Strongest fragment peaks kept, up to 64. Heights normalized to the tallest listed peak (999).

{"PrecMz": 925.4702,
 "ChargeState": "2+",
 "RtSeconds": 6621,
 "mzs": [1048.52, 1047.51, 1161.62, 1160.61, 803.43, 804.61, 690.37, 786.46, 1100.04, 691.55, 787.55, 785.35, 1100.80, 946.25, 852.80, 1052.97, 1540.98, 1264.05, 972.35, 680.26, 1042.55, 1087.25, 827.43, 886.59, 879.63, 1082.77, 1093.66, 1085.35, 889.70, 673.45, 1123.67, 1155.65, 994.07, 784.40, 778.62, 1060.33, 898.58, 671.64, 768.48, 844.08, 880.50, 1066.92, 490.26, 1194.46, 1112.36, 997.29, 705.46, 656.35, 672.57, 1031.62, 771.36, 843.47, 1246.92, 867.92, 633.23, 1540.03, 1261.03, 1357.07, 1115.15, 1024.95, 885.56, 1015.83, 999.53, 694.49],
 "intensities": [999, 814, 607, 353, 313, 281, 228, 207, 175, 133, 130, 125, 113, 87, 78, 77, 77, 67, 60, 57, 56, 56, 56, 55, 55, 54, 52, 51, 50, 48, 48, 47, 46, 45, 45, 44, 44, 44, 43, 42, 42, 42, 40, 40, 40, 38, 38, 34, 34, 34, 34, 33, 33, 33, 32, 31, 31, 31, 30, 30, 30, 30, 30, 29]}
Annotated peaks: {"y6": 680.26, "y10": 1047.51, "y11": 1160.61, "b4": 490.26, "b6": 690.37, "b7": 803.43, "b10": 1042.55, "b6-NH3": 673.45, "b7-H2O": 785.35, "b7-NH3": 786.46, "b6 isotope": 691.55, "b7-NH3 isotope": 787.55}
Ranking:
1. FINDTVIPAAQANAIYE | 90%
Precursor error: +0.0 ppm | Intensity explained: 37% | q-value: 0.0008 | Measured neutral mass: 1848.926 Da

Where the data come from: The sample derives from Schizosaccharomyces pombe OY26. Sample details: strain: oy26; material: whole cell lysate; extract: in-gel digest with GluC. Protein cleavage by Glu-C. MS/MS on LTQ Orbitrap Elite, fragmentation by CID. Fragments were measured at unit resolution, so match them within 0.5 m/z.